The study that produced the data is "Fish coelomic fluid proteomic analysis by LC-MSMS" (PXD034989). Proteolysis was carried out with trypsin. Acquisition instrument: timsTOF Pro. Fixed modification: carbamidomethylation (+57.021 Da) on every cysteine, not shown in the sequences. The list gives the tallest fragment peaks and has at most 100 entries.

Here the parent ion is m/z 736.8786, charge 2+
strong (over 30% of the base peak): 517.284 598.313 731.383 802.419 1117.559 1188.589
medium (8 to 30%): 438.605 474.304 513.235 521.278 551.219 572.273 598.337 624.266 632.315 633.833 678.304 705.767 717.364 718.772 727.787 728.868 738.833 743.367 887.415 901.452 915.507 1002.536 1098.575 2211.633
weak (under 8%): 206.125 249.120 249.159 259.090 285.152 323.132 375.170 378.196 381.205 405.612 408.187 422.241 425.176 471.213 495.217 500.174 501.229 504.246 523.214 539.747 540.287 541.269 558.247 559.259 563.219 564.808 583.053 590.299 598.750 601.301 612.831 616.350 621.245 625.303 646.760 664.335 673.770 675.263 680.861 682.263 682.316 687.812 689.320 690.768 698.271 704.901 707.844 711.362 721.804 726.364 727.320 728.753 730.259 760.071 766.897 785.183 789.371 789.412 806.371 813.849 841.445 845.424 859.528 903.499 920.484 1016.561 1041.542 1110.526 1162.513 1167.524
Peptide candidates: {"GINADSLAVDWVGR": 0.99}
Mods: none
Matched intensity: 33%
Cleavages seen: 8 of 13
Order not fixed by the main ion series: G1-N3, W11-R14
Marked peaks: 802.419 y7, 1117.559 y10, 731.383 y6, 517.284 y4, 1188.589 y11, 632.315 y5, 1002.536 y9, 915.507 y8, 841.445 b9, 558.247 b6, 471.213 b5, 285.152 b3